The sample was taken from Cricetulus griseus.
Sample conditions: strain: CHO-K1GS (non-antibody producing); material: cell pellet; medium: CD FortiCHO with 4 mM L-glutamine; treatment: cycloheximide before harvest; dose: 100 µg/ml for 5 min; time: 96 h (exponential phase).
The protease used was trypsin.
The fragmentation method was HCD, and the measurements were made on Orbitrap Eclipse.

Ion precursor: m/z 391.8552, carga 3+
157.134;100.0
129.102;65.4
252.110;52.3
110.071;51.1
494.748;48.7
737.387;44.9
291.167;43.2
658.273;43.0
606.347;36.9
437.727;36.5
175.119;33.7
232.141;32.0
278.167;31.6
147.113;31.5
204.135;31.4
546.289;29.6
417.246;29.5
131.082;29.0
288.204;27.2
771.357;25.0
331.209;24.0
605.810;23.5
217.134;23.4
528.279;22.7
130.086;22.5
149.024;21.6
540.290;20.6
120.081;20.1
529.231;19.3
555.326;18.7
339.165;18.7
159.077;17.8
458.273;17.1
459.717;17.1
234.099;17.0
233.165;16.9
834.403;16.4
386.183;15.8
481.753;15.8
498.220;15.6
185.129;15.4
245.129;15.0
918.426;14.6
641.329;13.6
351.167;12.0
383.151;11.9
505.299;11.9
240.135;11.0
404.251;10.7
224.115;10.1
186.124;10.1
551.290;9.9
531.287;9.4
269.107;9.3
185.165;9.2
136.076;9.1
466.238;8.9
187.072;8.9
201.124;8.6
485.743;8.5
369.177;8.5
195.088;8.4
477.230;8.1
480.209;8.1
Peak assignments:
H immonium	110.071
F immonium	120.081
a2	131.082
b2	159.077
y1	175.119
y2	232.141
y8(3+)	339.165
y6(2+)	386.183
y7(2+)	459.717
y4	529.231
y5	658.273
y6	771.357
y7	918.426
Sequence: SAPFIEC[Carbamidomethyl]HGR, 90%
Mods: carbamidomethylation on C7 | Chemical formula: C50H76N16O15S | Monoisotopic mass: 1172.5397 Da | Precursor mass error: +3.5 ppm | Intensity explained: 23% | Stretches of unproven order: S1-A2, C7-H8